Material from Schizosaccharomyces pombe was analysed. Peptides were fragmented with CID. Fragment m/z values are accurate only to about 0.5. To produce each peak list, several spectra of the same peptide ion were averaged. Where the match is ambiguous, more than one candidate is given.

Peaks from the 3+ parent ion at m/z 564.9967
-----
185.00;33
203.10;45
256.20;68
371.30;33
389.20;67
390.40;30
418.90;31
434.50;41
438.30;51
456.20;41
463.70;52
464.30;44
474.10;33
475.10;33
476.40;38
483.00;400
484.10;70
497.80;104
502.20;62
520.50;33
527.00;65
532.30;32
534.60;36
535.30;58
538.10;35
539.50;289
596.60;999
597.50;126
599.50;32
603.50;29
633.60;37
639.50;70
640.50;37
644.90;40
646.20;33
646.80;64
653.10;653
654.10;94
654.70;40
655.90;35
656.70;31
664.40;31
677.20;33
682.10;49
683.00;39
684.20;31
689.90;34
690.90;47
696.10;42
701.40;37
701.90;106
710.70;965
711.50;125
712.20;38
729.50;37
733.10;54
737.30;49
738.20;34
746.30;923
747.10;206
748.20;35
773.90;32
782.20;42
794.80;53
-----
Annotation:
  483.00 y(8) 2+
  539.50 y(9) 2+ +L
  596.60 y(10) 2+ +N
  653.10 y(11) 2+ +L
  710.70 y(12) 2+ +D
  746.30 y(13) 2+ +A
  497.80 y(13) 3+
  203.10 b(2) +DS
  389.20 b(4) +AD
  502.20 b(5) +L
  701.90 y(12)-NH3 2+ or y(12)-H2O 2+
Sequence: DSADLNLPVPRLRVK (high, 99%)
Mods: none; Calculated mass: 1691.9683 Da; Share of listed intensity explained: 64%; Backbone bonds with an ion: 6 of 14; Protein's organism: Schizosaccharomyces pombe; Order not fixed by the main ion series: D1-S2, P8-K15